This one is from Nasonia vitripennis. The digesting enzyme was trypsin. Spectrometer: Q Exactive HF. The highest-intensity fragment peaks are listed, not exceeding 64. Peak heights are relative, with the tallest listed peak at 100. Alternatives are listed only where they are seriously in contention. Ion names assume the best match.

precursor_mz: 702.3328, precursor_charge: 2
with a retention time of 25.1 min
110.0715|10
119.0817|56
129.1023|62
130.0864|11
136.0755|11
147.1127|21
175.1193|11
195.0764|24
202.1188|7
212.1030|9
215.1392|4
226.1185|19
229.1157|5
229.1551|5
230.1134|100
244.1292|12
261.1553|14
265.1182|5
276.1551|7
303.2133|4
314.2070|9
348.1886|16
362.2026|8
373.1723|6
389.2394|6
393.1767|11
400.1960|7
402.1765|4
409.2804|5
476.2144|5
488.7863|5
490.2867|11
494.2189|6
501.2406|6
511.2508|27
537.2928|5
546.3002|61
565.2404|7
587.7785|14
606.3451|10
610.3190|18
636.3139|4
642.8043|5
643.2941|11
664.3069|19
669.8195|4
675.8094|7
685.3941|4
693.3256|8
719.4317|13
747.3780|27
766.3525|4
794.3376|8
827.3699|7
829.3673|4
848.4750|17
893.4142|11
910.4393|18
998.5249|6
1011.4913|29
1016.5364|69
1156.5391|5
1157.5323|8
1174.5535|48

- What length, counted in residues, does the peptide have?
  The peptide has 11 residues.

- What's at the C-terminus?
  Lysine, written K.

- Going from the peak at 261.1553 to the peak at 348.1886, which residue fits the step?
  Delta = 87.0333; match: serine (S) (residue mass 87.0320).

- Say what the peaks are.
  y1+ = 147.1127 | y2+ = 261.1553 | y3+ = 348.1886 | y4+ = 511.2508 | y5+ = 610.3190 | y6+ = 747.3780 | y7+ = 910.4393 | y8+ = 1011.4913 | y9+ = 1174.5535 | y9++ = 587.7785 | b2+ = 230.1134 | b3+ = 393.1767 | b4+ = 494.2189 | b7+ = 893.4142 | y1-H2O+ = 129.1023 | y1-NH3+ = 130.0864 | y2-NH3+ = 244.1292 | y9-H2O+ = 1156.5391 | y9-NH3+ = 1157.5323 | y10-H2O++ = 642.8043 | y10-NH3++ = 643.2941 | b2-H2O+ = 212.1030 | b4-H2O+ = 476.2144 | a2+ = 202.1188 | p-H2O++ = 693.3256 | int. YT = 265.1182 | int. YHV = 400.1960 | int. TYH = 402.1765 | int. YTYH = 565.2404 | imm H = 110.0715 | imm Y = 136.0755

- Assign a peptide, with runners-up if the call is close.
  TQYTYHVYSNK, probability 99%

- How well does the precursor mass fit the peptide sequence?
  With a calculated m/z of 702.3331, the error comes to -0.5 ppm.

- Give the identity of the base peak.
  m/z 230.1134, ion b2+, the first 2 residues (TQ), charge 1+.